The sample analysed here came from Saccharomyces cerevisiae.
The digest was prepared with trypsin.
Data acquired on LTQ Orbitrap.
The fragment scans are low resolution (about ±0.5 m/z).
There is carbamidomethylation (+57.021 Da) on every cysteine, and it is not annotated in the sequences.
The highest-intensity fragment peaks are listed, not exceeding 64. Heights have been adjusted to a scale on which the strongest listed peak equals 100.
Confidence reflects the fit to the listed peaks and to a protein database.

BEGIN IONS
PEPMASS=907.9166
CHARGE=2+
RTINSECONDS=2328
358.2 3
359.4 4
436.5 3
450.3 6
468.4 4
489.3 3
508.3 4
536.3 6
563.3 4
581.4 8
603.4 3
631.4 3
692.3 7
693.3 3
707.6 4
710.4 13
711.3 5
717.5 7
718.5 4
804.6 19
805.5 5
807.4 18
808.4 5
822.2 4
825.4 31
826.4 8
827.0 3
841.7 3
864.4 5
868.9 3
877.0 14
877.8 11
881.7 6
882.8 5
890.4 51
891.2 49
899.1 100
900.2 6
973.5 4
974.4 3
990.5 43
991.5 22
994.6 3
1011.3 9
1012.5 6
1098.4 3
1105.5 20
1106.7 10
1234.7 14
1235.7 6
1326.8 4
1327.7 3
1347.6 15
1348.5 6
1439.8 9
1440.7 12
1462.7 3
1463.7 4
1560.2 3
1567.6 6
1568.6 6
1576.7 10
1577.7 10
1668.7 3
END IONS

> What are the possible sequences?
HTNDIEDWSNNIQTK (prob. 99%)

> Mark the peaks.
ion	m/z
precursor-H2O++	899.1
y(8)	990.5
b(7)	825.4
y(8) 13C	991.5
y(9)	1105.5
y(7)	804.6
b(7)-H2O	807.4
y(11)	1347.6
y(10)	1234.7
b(6)	710.4
y(9) 13C	1106.7
y(13)	1576.7
y(13) 13C	1577.7
b(8)	1011.3
b(12)	1439.8
b(7) 13C	826.4
b(5)	581.4
y(6)	717.5
b(6)-H2O	692.3
y(11) 13C	1348.5
b(13)	1567.6
b(13) 13C	1568.6
y(10) 13C	1235.7
b(4)-H2O	450.3
y(7) 13C	805.5
b(6) 13C	711.3
y(3)-NH3	359.4
b(11)	1326.8
b(4)	468.4
y(8)-NH3	973.5
b(5)-H2O	563.3
y(6) 13C	718.5
y(5)	603.4
b(11) 13C	1327.7
y(4)	489.3
b(9)	1098.4
b(8)-NH3	994.6
b(14)	1668.7
y(3)-H2O	358.2
y(12)	1462.7

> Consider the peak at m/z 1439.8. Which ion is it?
The ion b(12) accounts for m/z 1439.8: the first 12 residues (HTNDIEDWSNNI), charge 1+.

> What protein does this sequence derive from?
Chitin synthase 3 (CHS3, P29465), residues 497 to 511.